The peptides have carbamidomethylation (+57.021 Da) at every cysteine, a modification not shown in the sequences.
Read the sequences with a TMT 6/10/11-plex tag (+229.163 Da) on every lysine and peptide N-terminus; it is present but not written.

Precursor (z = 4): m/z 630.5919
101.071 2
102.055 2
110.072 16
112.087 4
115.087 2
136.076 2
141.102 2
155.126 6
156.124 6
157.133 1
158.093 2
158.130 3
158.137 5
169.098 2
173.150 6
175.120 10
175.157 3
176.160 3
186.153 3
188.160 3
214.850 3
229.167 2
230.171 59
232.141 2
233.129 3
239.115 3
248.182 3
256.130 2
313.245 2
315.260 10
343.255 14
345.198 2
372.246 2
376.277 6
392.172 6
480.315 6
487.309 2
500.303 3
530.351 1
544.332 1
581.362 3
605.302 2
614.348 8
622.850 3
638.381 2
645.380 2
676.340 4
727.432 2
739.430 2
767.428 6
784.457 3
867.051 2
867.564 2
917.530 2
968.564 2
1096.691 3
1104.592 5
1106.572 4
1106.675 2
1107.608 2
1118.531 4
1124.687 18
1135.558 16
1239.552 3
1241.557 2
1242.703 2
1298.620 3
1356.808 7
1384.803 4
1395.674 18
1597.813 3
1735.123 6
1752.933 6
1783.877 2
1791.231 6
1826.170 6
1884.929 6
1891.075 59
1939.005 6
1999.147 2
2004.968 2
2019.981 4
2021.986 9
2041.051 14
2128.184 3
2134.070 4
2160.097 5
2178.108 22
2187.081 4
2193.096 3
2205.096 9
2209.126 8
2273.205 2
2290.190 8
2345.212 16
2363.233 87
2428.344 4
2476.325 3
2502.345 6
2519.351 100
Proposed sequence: IHTGEKPYPCKECGR, near certain
Formula: C101[13C]12H182N27[15N]3O30S2; Mass error: -0.3 ppm; Share of listed intensity explained: 45%; Cleavages seen: 12 of 14; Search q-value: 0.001; From protein: DNA-binding protein REPIN1 (REPIN1, Q9BWE0); Protein positions: 285-299; Order not fixed by the main ion series: P9-K11
What each peak is:
- y1 +R, 175.120
- y2 +G, 232.141
- y3 +C, 392.172
- y7, 1135.558
- y8 +Y, 1298.620
- y9 +P, 1395.674
- y10 +K, 1752.933
- y12 +GE, 1939.005
- b1 +I, 343.255
- b2 +H, 480.315
- b3 +T, 581.362
- b4 +G, 638.381
- b5 +E, 767.428
- b6 +K, 1124.687
- b8 +PY, 1384.803
- b11 +PCK, 1999.147
- b12 +E, 2128.184
- y1-NH3, 158.093
- y7-NH3, 1118.531
- y14-NH3, 2160.097
- b6-H2O, 1106.675
- a1, 315.260
- a5, 739.430
- a6, 1096.691
- a8, 1356.808
- precursor, 2519.351
- internal-GEK, 544.332
- internal-TGEK, 645.380
- imm. E, 102.055
- imm. H, 110.072
- imm. R-NH3, 112.087
- imm. Y, 136.076
- cleaved tag, 230.171

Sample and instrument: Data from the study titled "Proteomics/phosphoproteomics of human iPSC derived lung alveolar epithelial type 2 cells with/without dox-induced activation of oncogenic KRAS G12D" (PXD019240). Taxonomy: Homo sapiens. The sample: strain: iPSC line with NKX2-1 GFP and SFTPC tdTomato reporters; material: iPSC-derived alveolar epithelial type 2 cells; genotype: doxycycline-inducible KRAS G12D in AAVS1; extract: whole proteome; tmt mix: doxycycline vs vehicle. Digestion was done with trypsin. These spectra were measured on Q Exactive HF-X. Note that fragments of known charge are reported as if singly charged.